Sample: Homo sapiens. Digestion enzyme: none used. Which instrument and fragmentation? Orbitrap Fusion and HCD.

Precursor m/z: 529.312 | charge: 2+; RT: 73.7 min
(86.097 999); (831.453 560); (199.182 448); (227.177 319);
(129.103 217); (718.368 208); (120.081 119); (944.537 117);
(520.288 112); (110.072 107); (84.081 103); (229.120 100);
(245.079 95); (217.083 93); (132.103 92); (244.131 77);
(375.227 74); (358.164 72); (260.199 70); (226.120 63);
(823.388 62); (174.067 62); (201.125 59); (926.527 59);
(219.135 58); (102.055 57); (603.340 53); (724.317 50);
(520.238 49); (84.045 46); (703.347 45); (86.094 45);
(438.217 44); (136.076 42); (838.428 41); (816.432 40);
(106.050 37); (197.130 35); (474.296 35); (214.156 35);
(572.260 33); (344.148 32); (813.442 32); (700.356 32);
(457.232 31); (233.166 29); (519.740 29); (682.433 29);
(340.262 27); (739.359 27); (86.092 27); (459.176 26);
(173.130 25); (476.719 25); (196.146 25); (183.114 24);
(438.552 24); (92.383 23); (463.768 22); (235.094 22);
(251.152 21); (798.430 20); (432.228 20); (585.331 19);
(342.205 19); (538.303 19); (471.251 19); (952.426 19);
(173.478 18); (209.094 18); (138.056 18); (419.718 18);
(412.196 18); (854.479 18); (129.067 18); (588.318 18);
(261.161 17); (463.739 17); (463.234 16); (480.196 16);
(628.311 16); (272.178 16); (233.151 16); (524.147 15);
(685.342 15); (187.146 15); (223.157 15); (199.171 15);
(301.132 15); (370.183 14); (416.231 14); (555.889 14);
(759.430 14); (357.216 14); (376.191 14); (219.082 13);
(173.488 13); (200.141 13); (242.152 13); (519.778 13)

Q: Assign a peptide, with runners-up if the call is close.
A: ILIDEVDKI
Estimated probability: 0.99

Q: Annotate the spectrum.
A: 86.10 -> imm(L/I); 831.45 -> y7; 199.18 -> a2; 227.18 -> b2; 718.37 -> y6; 944.54 -> y8; 84.08 -> imm(K-NH3); 229.12 -> internal-ID; 245.08 -> internal-DE; 217.08 -> internal-DE-CO; 132.10 -> y1; 244.13 -> internal-DK; 375.23 -> y3; 358.16 -> internal-IDE; 260.20 -> y2; 201.13 -> internal-ID-CO; 926.53 -> b8; 102.06 -> imm(E); 603.34 -> y5; 84.05 -> imm(E-H2O); 474.30 -> y4; 344.15 -> internal-DEV; 813.44 -> y7-H2O; 700.36 -> y6-H2O; 457.23 -> internal-IDEV; 340.26 -> b3; 459.18 -> internal-DEVD; 463.77 -> b8^2; 798.43 -> b7; 585.33 -> y5-H2O; 342.21 -> internal-LID; 471.25 -> internal-LIDE; 416.23 -> y7^2; 357.22 -> y3-H2O

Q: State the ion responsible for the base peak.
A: m/z 86.097 is identified as imm(L/I), representing the immonium ion of leucine or isoleucine.